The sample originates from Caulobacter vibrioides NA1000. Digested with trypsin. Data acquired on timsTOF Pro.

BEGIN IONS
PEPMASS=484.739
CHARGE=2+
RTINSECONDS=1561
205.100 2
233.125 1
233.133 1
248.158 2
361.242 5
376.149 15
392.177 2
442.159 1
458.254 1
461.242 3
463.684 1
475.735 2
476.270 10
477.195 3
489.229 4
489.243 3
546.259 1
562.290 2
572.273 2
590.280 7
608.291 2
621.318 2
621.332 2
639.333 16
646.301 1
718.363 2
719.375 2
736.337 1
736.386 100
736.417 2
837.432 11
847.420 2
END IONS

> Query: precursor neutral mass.
It is 967.463 Da, since (m/z − 1.00728) × 2 gives that value.

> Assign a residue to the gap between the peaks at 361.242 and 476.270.
Here the gap is 115.028, a match for aspartate (D) with its residue mass of 115.027.

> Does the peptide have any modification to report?
No reportable modification.

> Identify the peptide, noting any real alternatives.
MTPYDLTK
Confidence: 99%

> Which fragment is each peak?
205.100	a2
248.158	y2
361.242	y3
376.149	int. PYD
458.254	y4-H2O
475.735	parent-H2O++
476.270	y4
477.195	int. TPYD
590.280	int. PYDLT
621.318	y5-H2O
639.333	y5
736.386	y6
837.432	y7

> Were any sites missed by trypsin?
None.

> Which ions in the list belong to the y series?
y2, y3, y4, y5, y6 and y7.